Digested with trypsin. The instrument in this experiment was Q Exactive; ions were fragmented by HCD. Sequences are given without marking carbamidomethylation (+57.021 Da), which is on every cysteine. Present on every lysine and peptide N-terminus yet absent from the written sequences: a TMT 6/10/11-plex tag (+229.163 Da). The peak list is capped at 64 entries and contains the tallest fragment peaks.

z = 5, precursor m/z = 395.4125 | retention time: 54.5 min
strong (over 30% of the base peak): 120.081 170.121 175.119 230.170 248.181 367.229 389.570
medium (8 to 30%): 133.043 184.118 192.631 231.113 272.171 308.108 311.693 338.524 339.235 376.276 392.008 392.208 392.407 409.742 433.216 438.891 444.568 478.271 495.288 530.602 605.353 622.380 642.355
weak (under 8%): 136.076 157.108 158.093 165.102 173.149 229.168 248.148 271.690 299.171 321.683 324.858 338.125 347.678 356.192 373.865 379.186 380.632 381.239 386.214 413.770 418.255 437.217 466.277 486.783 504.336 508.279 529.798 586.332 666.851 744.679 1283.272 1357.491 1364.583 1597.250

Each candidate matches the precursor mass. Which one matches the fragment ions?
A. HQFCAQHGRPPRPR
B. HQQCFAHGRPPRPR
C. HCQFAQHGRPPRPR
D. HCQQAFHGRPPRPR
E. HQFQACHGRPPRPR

A, HQFCAQHGRPPRPR. The b and y ion matches total 16 for A, 11 for B, 11 for C, 9 for D and 14 for E.

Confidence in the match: 99%
Annotated peaks: 175.12 y1+, 272.17 y2+, 622.38 y5+, 311.69 y5++, 418.26 y7++, 486.78 y8++, 324.86 y8+++, 586.33 y10++, 444.57 y11+++, 367.23 b1+, 184.12 b1++, 495.29 b2+, 248.15 b2++, 642.36 b3+, 321.68 b3++, 437.22 b5++, 157.11 y1-H2O+, 158.09 y1-NH3+, 605.35 y5-NH3+, 409.74 y7-NH3++, 478.27 y8-NH3++, 339.24 a1+, 392.01 precursor-NH3^5, 308.11 int FC, 120.08 imm(F), 133.04 imm(C(cam)), 230.17 cleaved tag, 392.21 precursor-NH3^5 M+1, 392.41 precursor-NH3^5 M+2